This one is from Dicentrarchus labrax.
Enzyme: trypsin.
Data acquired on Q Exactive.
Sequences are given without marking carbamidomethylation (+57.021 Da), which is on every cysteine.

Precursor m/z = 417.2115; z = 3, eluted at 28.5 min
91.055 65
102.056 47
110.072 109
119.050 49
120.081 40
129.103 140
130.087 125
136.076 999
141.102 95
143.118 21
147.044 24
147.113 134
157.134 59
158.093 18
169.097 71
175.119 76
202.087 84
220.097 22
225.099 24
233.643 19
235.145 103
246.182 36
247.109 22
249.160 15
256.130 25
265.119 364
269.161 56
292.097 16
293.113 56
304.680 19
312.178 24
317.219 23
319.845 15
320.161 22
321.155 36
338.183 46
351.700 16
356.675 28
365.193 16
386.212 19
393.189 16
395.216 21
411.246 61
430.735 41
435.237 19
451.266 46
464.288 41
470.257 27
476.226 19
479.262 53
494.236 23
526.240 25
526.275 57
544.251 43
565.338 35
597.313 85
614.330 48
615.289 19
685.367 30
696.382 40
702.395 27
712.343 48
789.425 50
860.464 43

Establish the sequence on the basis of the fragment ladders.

The precursor ion at m/z 417.2115 carries charge 3+, so its neutral mass is 1248.613 Da.

y-ion series, C-terminus onward, starting at 19.018 (water plus a proton):
y1 147.113: +128.095 = K
y2 246.182: +99.069 = V
y3 317.219: +71.037 = A
y4 464.288: +147.069 = F
y5 565.338: +101.050 = T
y6 702.395: +137.057 = H
y7 789.425: +87.030 = S
y8 860.464: +71.039 = A
Final y -> MH+: 389.16 = a gap, not read here

These singly charged ions give only part of the sequence: (389.16 Da)ASHTFAVK.

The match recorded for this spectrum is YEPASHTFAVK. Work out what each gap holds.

YEP accounts for the 389.16 gap (calc. 389.159).
Whole peptide: calculated 1248.614 Da, measured 1248.613.

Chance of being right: 99%
Interpreted peaks: {"102.056": "imm(E)", "110.072": "imm(H)", "120.081": "imm(F)", "129.103": "y1-18", "130.087": "y1-17", "136.076": "imm(Y)", "141.102": "int. PA-28", "147.113": "y1", "169.097": "int. PA", "225.099": "int. SH", "246.182": "y2", "256.130": "int. PAS", "265.119": "a2", "293.113": "b2", "317.219": "y3", "319.845": "y9^3", "320.161": "int. TFA", "351.700": "y6^2", "386.212": "y7-18^2", "393.189": "int. PASH", "395.216": "y7^2", "430.735": "y8^2", "464.288": "y4", "470.257": "y9-18^2", "479.262": "y9^2", "494.236": "int. PASHT", "565.338": "y5", "685.367": "y6-17", "702.395": "y6", "789.425": "y7", "860.464": "y8"}